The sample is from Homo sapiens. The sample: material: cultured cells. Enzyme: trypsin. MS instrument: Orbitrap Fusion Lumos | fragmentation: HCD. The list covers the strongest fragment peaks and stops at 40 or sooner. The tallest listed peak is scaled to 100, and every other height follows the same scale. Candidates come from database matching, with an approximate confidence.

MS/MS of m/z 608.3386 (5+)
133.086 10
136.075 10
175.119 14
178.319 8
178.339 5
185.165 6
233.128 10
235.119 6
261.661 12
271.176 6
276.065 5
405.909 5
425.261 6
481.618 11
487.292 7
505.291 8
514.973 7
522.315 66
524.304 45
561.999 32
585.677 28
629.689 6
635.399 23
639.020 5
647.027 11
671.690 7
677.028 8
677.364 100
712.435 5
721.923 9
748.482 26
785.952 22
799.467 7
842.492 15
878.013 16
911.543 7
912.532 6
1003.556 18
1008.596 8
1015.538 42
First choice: (+229.16)-K(+229.16)EDRIDVQQLAC(+57.02)DPYLLPHIR (confidence 0.99)
Chemical formula: C129[13C]8H223N35[15N]2O38S | Monoisotopic mass: 3036.6585 Da | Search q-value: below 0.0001 | Protein's organism: Homo sapiens | Stretches of unproven order: K1-D6, V7-Q8, H19-I20
Interpreted peaks:
133.086 10 unknown
136.075 10 imm(Y)
175.119 14 y1+
178.319 8 unknown
178.339 5 unknown
185.165 6 unknown
233.128 10 unknown
235.119 6 int PH
261.661 12 y4++
271.176 6 y2-NH3+
276.065 5 int C(+57.02)D
405.909 5 b6+++
425.261 6 y3+
481.618 11 b8+++
487.292 7 int PYLL
505.291 8 y4-NH3+
514.973 7 unknown
522.315 66 y4+
524.304 45 b9+++
561.999 32 b10+++
585.677 28 b11+++
629.689 6 unknown
635.399 23 y5+
639.020 5 b12+++
647.027 11 unknown
671.690 7 unknown
677.028 8 unknown
677.364 100 b13+++
712.435 5 unknown
721.923 9 b8++
748.482 26 y6+
785.952 22 b9++
799.467 7 unknown
842.492 15 b10++
878.013 16 b11++
911.543 7 y7+
912.532 6 unknown
1003.556 18 unknown
1008.596 8 y8+
1015.538 42 b13++